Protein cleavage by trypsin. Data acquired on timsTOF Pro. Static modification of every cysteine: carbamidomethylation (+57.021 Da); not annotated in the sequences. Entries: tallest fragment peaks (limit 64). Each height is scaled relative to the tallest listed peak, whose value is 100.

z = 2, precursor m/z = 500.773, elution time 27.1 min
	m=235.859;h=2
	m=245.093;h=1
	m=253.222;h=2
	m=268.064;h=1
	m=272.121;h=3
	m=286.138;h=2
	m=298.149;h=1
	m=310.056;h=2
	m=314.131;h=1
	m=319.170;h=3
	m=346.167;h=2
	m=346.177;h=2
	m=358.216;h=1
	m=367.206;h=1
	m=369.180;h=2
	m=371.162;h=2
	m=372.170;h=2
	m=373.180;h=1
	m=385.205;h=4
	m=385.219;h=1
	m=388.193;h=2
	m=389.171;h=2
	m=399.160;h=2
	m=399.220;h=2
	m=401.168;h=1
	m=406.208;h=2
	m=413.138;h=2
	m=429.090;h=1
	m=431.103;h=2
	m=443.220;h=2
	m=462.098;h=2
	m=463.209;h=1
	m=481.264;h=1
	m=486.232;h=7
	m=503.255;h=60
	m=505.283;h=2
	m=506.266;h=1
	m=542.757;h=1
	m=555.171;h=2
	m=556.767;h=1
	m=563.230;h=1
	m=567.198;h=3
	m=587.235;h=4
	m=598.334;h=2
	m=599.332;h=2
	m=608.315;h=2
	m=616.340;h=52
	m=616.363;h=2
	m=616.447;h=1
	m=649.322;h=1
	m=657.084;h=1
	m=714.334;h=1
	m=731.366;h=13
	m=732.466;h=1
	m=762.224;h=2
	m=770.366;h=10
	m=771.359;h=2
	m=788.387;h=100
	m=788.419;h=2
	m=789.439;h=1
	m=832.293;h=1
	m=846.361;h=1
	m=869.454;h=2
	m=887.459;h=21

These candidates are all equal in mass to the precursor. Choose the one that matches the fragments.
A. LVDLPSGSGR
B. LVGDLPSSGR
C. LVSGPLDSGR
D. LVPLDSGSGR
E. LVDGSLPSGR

Option B, LVGDLPSSGR. The matched b and y ions number 3 for A, 8 for B, 3 for C, 4 for D and 5 for E.

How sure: confident, 99%
Fragment matches:
* 319.17 = y3
* 406.21 = y4
* 503.26 = y5
* 616.34 = y6
* 731.37 = y7
* 788.39 = y8
* 887.46 = y9
* 385.21 = b4
* 388.19 = y4-H2O
* 389.17 = y4-NH3
* 486.23 = y5-NH3
* 598.33 = y6-H2O
* 714.33 = y7-NH3
* 770.37 = y8-H2O
* 771.36 = y8-NH3
* 869.45 = y9-H2O
* 272.12 = internal-VGD
* 286.14 = internal-GDL